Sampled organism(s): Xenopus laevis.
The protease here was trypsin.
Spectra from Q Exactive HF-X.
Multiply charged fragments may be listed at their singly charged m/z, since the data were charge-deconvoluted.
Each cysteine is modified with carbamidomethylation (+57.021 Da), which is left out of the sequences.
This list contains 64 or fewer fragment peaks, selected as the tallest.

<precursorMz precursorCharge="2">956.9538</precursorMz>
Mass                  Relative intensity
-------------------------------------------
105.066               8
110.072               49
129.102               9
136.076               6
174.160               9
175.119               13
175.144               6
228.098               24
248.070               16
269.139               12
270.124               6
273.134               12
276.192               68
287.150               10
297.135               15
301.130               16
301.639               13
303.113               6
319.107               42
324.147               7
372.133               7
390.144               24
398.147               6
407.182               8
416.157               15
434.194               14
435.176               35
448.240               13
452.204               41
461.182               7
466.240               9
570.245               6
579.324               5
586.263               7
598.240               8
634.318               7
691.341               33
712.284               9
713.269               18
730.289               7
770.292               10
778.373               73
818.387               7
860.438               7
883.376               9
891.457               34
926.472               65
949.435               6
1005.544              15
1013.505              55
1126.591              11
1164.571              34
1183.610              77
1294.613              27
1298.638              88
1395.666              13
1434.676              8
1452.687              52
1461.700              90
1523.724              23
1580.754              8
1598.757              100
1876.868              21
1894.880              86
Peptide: QWHYDGLSPSYLYQR, probability 99%
Elemental formula: C89H121N23O25; Calculated monoisotopic mass: 1911.8904 Da; Precursor mass error: +1.4 ppm; Backbone bonds with an ion: 11 of 14; Precursor neutral mass: 1911.893 Da; Residues the ladder does not order: Q1-W2, P9-S10, Y13-Q14
Fragment matches: 1598.757 = y13, 1461.700 = y12, 1298.638 = y11, 1183.610 = y10, 926.472 = y7, 1013.505 = y8, 110.072 = imm H, 452.204 = b3, 435.176 = b3-17, 713.269 = b5-17, 301.130 = internal HY, 297.135 = b2-18, 416.157 = internal HYD, 434.194 = b3-18, 175.119 = y1, 273.134 = internal HY-28, 1126.591 = y9, 287.150 = a2, 770.292 = b6-17, 712.284 = b5-18, 466.240 = y3, 883.376 = b7-17, 1580.754 = y13-18, 598.240 = b4-17, 324.147 = internal WH, 586.263 = b10(2+), 730.289 = b5, 136.076 = imm Y, 579.324 = y4